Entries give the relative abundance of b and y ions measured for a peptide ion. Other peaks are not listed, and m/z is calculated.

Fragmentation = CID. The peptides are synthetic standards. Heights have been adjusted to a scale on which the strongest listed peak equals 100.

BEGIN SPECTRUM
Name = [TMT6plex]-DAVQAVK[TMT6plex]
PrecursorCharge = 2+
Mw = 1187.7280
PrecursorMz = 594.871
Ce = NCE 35
M/Z | intensity | ion
345.197 | 59 | b1
376.276 | 94 | y1
387.258 | 1 | y5²⁺
416.234 | 66 | b2
475.344 | 56 | y2
515.303 | 100 | b3
546.381 | 73 | y3
643.361 | 68 | b4
674.440 | 89 | y4
714.398 | 67 | b5
773.508 | 50 | y5
813.467 | 64 | b6
844.545 | 62 | y6
END SPECTRUM

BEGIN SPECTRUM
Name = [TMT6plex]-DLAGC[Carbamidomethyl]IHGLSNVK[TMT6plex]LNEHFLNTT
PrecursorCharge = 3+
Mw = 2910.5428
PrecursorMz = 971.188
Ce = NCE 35
M/Z | intensity | ion
345.197 | 15 | b1
458.281 | 2 | b2
498.760 | 11 | b7²⁺
527.271 | 11 | b8²⁺
529.318 | 2 | b3
583.813 | 7 | b9²⁺
586.340 | 2 | b4
595.309 | 5 | y5
684.351 | 19 | b11²⁺
732.367 | 9 | y6
733.885 | 21 | b12²⁺
746.370 | 17 | b5
772.935 | 100 | y11²⁺
829.957 | 2 | y12²⁺
859.455 | 81 | b6
861.410 | 6 | y7
912.514 | 41 | b13²⁺
930.015 | 6 | y14²⁺
958.526 | 5 | y15²⁺
996.513 | 15 | b7
1026.077 | 41 | b15²⁺
1027.055 | 15 | y16²⁺
1053.535 | 2 | b8
1083.597 | 5 | y17²⁺
1088.537 | 4 | y9
1090.599 | 49 | b16²⁺
1159.128 | 30 | b17²⁺
1163.612 | 4 | y18²⁺
1166.619 | 2 | b9
1192.123 | 11 | y19²⁺
1232.662 | 6 | b18²⁺
1253.651 | 5 | b10
1284.184 | 25 | y21²⁺
1289.204 | 7 | b19²⁺
1367.694 | 4 | b11
1445.795 | 10 | y10
1466.762 | 1 | b12
1544.863 | 2 | y11
1658.906 | 4 | y12
1745.938 | 5 | y13
END SPECTRUM

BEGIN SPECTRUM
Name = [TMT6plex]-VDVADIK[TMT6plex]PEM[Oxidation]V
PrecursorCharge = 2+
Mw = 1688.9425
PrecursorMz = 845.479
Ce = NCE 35
M/Z | intensity | ion
265.122 | 1 | y2
329.239 | 8 | b1
444.266 | 38 | b2
491.217 | 10 | y4
543.334 | 14 | b3
600.374 | 73 | b7²⁺
614.371 | 11 | b4
648.900 | 2 | b8²⁺
681.363 | 1 | y10²⁺
713.421 | 53 | b9²⁺
729.398 | 100 | b5
786.939 | 30 | b10²⁺
961.559 | 37 | y6
1076.586 | 9 | y7
1147.623 | 11 | y8
1199.740 | 25 | b7
1246.691 | 17 | y9
1361.718 | 7 | y10
END SPECTRUM

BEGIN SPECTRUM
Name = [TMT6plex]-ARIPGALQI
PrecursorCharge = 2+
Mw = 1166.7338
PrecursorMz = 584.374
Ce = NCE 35
M/Z | intensity | ion
260.160 | 2 | y2
398.256 | 5 | b6²⁺
454.798 | 13 | b7²⁺
457.308 | 7 | b2
518.827 | 100 | b8²⁺
598.356 | 7 | y6
711.440 | 2 | y7
795.504 | 7 | b6
867.541 | 2 | y8
908.588 | 19 | b7
1036.646 | 3 | b8
END SPECTRUM

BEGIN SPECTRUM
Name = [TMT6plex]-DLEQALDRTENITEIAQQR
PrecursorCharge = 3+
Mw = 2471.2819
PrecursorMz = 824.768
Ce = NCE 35
M/Z | intensity | ion
345.197 | 32 | b1
431.236 | 5 | y3
458.281 | 16 | b2
502.273 | 19 | y4
585.819 | 30 | b8²⁺
587.324 | 49 | b3
615.357 | 62 | y5
636.343 | 8 | b9²⁺
700.865 | 46 | b10²⁺
715.382 | 27 | b4
744.400 | 24 | y6
757.886 | 35 | b11²⁺
786.419 | 32 | b5
787.400 | 19 | y13²⁺
814.428 | 11 | b12²⁺
843.942 | 16 | y14²⁺
845.448 | 43 | y7
864.952 | 11 | b13²⁺
879.461 | 8 | y15²⁺
899.504 | 24 | b6
929.473 | 68 | b14²⁺
943.490 | 22 | y16²⁺
958.532 | 16 | y8
986.015 | 51 | b15²⁺
1008.011 | 24 | y17²⁺
1014.531 | 100 | b7
1021.534 | 46 | b16²⁺
1064.553 | 78 | y18²⁺
1072.575 | 51 | y9
1085.563 | 30 | b17²⁺
1149.592 | 43 | b18²⁺
1201.617 | 11 | y10
1302.665 | 22 | y11
1400.722 | 3 | b10
1514.765 | 3 | b11
END SPECTRUM

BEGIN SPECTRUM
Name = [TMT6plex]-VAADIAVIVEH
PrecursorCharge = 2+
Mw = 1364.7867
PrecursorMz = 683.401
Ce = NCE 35
M/Z | intensity | ion
285.119 | 12 | y2
329.239 | 4 | b1
384.188 | 20 | y3
400.276 | 4 | b2
448.248 | 6 | y8²⁺
471.313 | 3 | b3
483.766 | 2 | y9²⁺
497.272 | 16 | y4
586.340 | 32 | b4
596.340 | 6 | y5
667.377 | 4 | y6
699.424 | 17 | b5
770.461 | 62 | b6
780.461 | 12 | y7
869.529 | 100 | b7
895.488 | 4 | y8
966.525 | 3 | y9
982.613 | 64 | b8
1037.563 | 6 | y10
1081.682 | 50 | b9
1210.724 | 72 | b10
END SPECTRUM

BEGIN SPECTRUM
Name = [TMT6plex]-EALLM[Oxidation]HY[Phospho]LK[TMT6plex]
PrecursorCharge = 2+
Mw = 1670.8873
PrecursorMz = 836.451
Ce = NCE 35
M/Z | intensity | ion
359.213 | 7 | b1
376.276 | 30 | y1
430.250 | 6 | b2
489.360 | 9 | y2
508.746 | 1 | y5²⁺
543.334 | 11 | b3
565.288 | 2 | y6²⁺
592.275 | 2 | b7²⁺
621.830 | 3 | y7²⁺
648.817 | 2 | b8²⁺
656.418 | 18 | b4
657.348 | 9 | y8²⁺
732.389 | 8 | y3
803.453 | 100 | b5
869.448 | 10 | y4
940.512 | 5 | b6
1016.484 | 8 | y5
1129.568 | 5 | y6
1183.542 | 5 | b7
1242.652 | 3 | y7
1296.626 | 15 | b8
1313.689 | 5 | y8
END SPECTRUM

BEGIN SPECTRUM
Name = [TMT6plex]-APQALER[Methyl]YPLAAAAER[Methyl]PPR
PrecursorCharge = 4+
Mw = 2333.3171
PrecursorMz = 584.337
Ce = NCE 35
M/Z | intensity | ion
175.119 | 3 | y1
270.174 | 21 | y4²⁺
270.824 | 1 | y7³⁺
272.172 | 4 | y2
301.207 | 12 | b1
334.696 | 2 | y5²⁺
355.877 | 3 | y10³⁺
369.224 | 18 | y3
370.214 | 5 | y6²⁺
388.228 | 4 | y11³⁺
398.260 | 2 | b2
405.733 | 2 | y7²⁺
441.251 | 2 | y8²⁺
442.582 | 4 | y12³⁺
476.770 | 10 | y9²⁺
499.288 | 37 | y13³⁺
505.303 | 21 | b7²⁺
526.319 | 15 | b3
533.312 | 9 | y10²⁺
539.341 | 10 | y4
542.302 | 4 | y14³⁺
586.835 | 2 | b8²⁺
597.356 | 16 | b4
603.676 | 5 | y16³⁺
635.361 | 7 | b9²⁺
646.362 | 8 | y17³⁺
656.041 | 11 | b16³⁺
663.370 | 34 | y12²⁺
668.384 | 7 | y5
678.713 | 79 | y18³⁺
688.391 | 4 | b17³⁺
691.903 | 33 | b10²⁺
710.440 | 14 | b5
720.742 | 8 | b18³⁺
727.422 | 100 | b11²⁺
739.421 | 9 | y6
748.428 | 3 | y13²⁺
762.940 | 39 | b12²⁺
798.459 | 27 | b13²⁺
810.458 | 4 | y7
812.950 | 2 | y14²⁺
833.978 | 9 | b14²⁺
839.482 | 16 | b6
881.495 | 1 | y8
898.499 | 36 | b15²⁺
1009.599 | 1 | b7
END SPECTRUM